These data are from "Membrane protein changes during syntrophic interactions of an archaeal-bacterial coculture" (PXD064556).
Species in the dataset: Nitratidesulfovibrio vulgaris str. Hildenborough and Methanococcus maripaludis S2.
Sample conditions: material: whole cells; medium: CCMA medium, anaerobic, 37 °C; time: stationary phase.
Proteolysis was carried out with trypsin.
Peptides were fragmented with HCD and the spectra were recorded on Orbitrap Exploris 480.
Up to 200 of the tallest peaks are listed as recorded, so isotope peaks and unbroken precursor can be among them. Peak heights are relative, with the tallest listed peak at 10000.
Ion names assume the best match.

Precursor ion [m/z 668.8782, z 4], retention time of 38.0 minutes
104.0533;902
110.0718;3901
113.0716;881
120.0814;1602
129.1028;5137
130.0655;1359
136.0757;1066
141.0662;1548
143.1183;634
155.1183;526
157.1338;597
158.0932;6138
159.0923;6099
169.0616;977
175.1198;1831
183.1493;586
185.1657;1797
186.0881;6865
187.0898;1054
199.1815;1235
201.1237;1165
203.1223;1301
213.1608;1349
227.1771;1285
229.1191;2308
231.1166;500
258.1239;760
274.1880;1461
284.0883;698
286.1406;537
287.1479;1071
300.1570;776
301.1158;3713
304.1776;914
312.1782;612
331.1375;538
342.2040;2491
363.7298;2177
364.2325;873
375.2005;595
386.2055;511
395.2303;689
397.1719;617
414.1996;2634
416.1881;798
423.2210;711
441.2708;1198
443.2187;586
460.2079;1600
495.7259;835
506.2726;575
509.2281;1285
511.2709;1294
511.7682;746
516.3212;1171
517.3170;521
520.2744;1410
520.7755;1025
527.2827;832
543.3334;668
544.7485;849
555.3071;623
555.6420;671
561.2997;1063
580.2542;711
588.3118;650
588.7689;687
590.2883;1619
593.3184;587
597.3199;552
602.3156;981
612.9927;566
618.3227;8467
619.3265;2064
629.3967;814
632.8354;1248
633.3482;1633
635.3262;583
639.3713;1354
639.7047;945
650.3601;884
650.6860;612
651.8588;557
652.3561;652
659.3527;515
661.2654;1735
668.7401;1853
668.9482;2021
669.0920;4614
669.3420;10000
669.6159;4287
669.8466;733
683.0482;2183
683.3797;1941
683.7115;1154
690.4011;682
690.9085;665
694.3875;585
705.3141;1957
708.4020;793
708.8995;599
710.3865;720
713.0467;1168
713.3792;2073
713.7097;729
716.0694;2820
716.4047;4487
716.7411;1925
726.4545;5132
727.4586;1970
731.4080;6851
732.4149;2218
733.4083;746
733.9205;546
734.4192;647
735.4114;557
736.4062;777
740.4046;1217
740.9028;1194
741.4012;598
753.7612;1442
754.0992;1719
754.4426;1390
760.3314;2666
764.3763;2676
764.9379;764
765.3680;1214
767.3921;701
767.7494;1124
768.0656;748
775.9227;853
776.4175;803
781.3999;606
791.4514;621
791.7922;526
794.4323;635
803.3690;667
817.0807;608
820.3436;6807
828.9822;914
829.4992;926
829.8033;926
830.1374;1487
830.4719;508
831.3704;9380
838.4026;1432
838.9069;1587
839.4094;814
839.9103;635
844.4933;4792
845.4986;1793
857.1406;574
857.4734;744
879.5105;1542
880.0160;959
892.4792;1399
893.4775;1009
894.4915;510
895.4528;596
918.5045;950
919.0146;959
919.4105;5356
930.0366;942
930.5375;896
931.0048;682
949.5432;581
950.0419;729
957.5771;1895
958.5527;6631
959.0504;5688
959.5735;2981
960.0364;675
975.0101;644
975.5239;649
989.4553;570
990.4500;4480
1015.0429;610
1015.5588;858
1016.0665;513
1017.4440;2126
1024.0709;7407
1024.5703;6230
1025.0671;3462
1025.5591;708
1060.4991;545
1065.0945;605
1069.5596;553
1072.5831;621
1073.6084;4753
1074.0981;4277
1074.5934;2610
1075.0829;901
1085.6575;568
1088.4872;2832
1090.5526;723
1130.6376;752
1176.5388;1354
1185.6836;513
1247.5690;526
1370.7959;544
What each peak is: 104.0533 -> M immonium; 158.0932 -> a2; 169.0616 -> b2-17; 175.1198 -> y1; 186.0881 -> b2; 187.0898 -> b2 13C; 284.0883 -> b3-17; 286.1406 -> int(GLD); 300.1570 -> int(ADL); 301.1158 -> b3; 342.2040 -> int(DLI); 375.2005 -> y3; 386.2055 -> a4; 397.1719 -> b4-17; 414.1996 -> b4; 441.2708 -> int(DLIV); 527.2827 -> b5; 561.2997 -> y5; 618.3227 -> y6; 619.3265 -> y6 13C; 639.3713 -> y19^3; 639.7047 -> y19^3 13C; 683.0482 -> y20^3; 683.3797 -> y20^3 13C; 683.7115 -> y20^3 13C2; 716.0694 -> y21^3; 716.4047 -> y21^3 13C; 716.7411 -> y21^3 13C2; 731.4080 -> y7; 732.4149 -> y7 13C; 753.7612 -> y22^3; 754.0992 -> y22^3 13C; 828.9822 -> y16^2; 829.8033 -> y24^3; 830.1374 -> y24^3 13C; 830.4719 -> y24^3 13C2; 844.4933 -> y8; 845.4986 -> y8 13C; 879.5105 -> y17^2; 880.0160 -> y17^2 13C; 930.0366 -> y18^2; 930.5375 -> y18^2 13C; 949.5432 -> y19-18^2; 950.0419 -> y19-18^2 13C; 957.5771 -> y9; 958.5527 -> y19^2; 959.0504 -> y19^2 13C; 1015.5588 -> y20-17^2; 1016.0665 -> y20-17^2 13C; 1024.0709 -> y20^2; 1024.5703 -> y20^2 13C; 1025.0671 -> y20^2 13C2; 1065.0945 -> y21-17^2; 1073.6084 -> y21^2; 1370.7959 -> y13
Match: NADLIVMGTTGKTGLDKLLLGSVAER (secure, 99%)
Mods: none | Elemental formula: C115H202N32O38S | Error: +9.7 ppm | Bonds covered: 17 of 25 | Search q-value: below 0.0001 | From protein: Universal stress protein (Usp) (MMP0585, Q6LZN9) | Neutral mass: 2671.484 Da | Order not fixed by the main ion series: N1-A2, G11-T13, G14-K17, S22-V23, A24-E25
Probably co-isolated: DREMEVAWAVDDFMHR, 3+, precursor 669.64. Ions: 312.1782 -> y2; 443.2187 -> y3; 590.2883 -> y4; 661.2654 -> b5; 705.3141 -> y5; 760.3314 -> b6; 820.3436 -> y6; 831.3704 -> b7; 919.4105 -> y7; 990.4500 -> y8; 1017.4440 -> b8; 1088.4872 -> b9; 1247.5690 -> y10